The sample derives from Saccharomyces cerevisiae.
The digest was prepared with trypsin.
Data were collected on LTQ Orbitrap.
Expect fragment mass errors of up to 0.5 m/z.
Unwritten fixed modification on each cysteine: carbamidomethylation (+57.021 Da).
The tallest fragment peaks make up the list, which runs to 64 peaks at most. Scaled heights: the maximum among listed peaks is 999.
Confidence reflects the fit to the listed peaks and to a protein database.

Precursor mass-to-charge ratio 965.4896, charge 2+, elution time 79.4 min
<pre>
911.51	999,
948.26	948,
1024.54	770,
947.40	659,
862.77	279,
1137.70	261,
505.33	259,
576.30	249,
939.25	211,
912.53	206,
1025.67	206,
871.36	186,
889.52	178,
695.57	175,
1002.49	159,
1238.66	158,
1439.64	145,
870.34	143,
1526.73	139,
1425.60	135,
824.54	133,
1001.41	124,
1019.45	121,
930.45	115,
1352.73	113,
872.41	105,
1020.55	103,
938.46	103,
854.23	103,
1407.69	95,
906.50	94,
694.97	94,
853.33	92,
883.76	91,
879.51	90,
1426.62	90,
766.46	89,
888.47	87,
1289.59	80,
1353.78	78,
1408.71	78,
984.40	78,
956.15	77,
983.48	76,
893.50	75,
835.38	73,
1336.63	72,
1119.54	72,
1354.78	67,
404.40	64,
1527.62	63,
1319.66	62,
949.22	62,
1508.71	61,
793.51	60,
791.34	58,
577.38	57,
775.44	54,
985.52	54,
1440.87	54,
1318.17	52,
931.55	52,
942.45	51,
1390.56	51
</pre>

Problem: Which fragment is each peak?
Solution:
m/z 695.57: y6
m/z 824.54: y7 +E
m/z 911.51: y8 +S
m/z 1024.54: y9 +I
m/z 1137.70: y10 +I
m/z 1238.66: y11 +T
m/z 1352.73: y12 +N
m/z 1439.64: y13 +S
m/z 1526.73: y14 +S
m/z 871.36: y16(2+) +TN
m/z 404.40: b4
m/z 793.51: b8
m/z 906.50: b9 +I
m/z 1019.45: b10 +I
m/z 893.50: y8-H2O
m/z 1119.54: y10-H2O
m/z 1508.71: y14-H2O
m/z 775.44: b8-H2O
m/z 888.47: b9-H2O
m/z 889.52: b9-NH3
m/z 1001.41: b10-H2O
m/z 1002.49: b10-NH3
m/z 912.53: y8+i
m/z 1025.67: y9+i
m/z 1353.78: y12+i
m/z 1527.62: y14+i

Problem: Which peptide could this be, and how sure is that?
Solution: {"TSTNSSNTIISELATQEK[Label:13C(6)]": "99%"}

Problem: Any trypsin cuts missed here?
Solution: None present.

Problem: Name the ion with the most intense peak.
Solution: m/z 911.51 is due to y8, that is, the last 8 residues (SELATQEK), charge 1+.

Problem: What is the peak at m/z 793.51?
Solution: That peak, m/z 793.51, is b8: the first 8 residues (TSTNSSNT), charge 1+.